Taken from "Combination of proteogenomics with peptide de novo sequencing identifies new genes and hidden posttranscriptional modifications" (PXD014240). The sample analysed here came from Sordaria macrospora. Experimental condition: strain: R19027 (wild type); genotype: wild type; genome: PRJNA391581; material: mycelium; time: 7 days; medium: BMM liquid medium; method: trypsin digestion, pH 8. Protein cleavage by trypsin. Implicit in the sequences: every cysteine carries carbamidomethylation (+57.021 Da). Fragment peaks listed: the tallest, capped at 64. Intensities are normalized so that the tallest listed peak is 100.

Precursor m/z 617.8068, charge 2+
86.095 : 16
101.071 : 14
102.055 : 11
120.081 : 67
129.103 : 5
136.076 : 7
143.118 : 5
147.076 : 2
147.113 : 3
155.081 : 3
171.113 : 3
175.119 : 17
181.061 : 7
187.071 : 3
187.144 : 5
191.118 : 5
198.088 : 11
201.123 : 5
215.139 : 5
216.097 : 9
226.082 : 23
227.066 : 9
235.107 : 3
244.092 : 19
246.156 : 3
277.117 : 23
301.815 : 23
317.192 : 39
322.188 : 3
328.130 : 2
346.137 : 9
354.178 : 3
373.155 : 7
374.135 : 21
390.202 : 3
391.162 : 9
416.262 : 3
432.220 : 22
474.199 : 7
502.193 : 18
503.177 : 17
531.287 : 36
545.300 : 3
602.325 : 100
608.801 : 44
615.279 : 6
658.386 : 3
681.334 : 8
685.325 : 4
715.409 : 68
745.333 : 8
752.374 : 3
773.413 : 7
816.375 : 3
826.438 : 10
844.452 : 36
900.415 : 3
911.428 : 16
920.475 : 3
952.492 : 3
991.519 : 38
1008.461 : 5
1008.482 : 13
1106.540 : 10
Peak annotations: 86.095 (imm. L/I), 101.071 (a1), 102.055 (imm. E), 120.081 (imm. F), 143.118 (int AV-CO), 171.113 (int AV), 175.119 (y1), 216.097 (a2), 226.082 (b2-H2O), 227.066 (b2-NH3), 244.092 (b2), 246.156 (y2), 277.117 (int FE), 317.192 (y3), 374.135 (b3-NH3), 390.202 (int FEL), 391.162 (b3), 432.220 (y4), 502.193 (b4-H2O), 503.177 (b4-NH3), 531.287 (y5), 602.325 (y6), 608.801 (prec-H2O++), 615.279 (b5-H2O), 715.409 (y7), 826.438 (y8-H2O), 844.452 (y8), 900.415 (b8-H2O), 991.519 (y9), 1106.540 (y10)
Possible sequences:
  QDFELAVDAAR	near certain, 99%
Chemical formula: C53H83N15O19
Precursor mass error: +0.1 ppm
Share of listed intensity explained: 78%
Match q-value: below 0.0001
Source protein: Peroxisomal ATPase PEX6 (SMACR_01643, A0A8S9A059)
Organism: Sordaria macrospora
Precursor neutral mass: 1233.599 Da
Probably mixed in: GEQFDIEAAVR (2+, m/z 617.81): 187.071 (b2), 416.262 (y4), 545.300 (y5), 658.386 (y6), 773.413 (y7)